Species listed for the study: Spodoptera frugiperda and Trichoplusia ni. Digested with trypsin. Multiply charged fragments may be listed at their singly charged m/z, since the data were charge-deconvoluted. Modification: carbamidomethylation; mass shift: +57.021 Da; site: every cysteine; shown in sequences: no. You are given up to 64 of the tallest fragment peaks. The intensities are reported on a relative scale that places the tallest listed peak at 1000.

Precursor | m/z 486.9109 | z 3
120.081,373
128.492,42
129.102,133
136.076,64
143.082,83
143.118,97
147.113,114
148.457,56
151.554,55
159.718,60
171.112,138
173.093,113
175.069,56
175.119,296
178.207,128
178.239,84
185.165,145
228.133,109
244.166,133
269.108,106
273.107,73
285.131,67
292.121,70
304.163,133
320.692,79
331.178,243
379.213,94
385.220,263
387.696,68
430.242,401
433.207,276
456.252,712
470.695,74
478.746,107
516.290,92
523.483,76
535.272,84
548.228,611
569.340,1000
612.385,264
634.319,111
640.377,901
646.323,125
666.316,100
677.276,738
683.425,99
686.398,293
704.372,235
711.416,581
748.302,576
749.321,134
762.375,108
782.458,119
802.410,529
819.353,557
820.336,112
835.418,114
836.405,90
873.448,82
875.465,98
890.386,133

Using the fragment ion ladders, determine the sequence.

Neutral mass 1457.711 Da (precursor m/z 486.9109, 3+).

For the y series, read from the C-terminus and start from water plus a proton (19.018):
y1 175.119: +156.101 = R
y2 304.163: +129.044 = E
y3 433.207: +129.044 = E
y4 548.228: +115.021 = D
y5 677.276: +129.048 = E
y6 748.302: +71.026 = A
y7 819.353: +71.051 = A
y8 890.386: +71.033 = A
What is left from the last y ion to MH+: 568.33 = an unassigned stretch

b ions in order from the N-terminus, measured from a proton (1.007):
b? 385.220: +384.213 = an unassigned stretch
b? 456.252: +71.032 = A
b? 569.340: +113.088 = L/I
b? 640.377: +71.037 = A
b? 711.416: +71.039 = A
b? 782.458: +71.042 = A

Partial sequence: [384.213 Da]ALAAAEDEER. L = Leu or Ile.

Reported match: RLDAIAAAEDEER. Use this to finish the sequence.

384.213 Da is RLD, whose residues add up to 384.212.
Peptide mass: 1457.711 Da (calculated).

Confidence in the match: almost certain, 99%
Ions assigned: 143.082 internal AA, 175.119 y_1, 304.163 y_2, 320.692 b_6 2+, 385.220 b_3, 433.207 y_3, 456.252 b_4, 548.228 y_4, 569.340 b_5, 612.385 a_6, 640.377 b_6, 677.276 y_5, 683.425 a_7, 711.416 b_7, 748.302 y_6, 782.458 b_8, 819.353 y_7, 890.386 y_8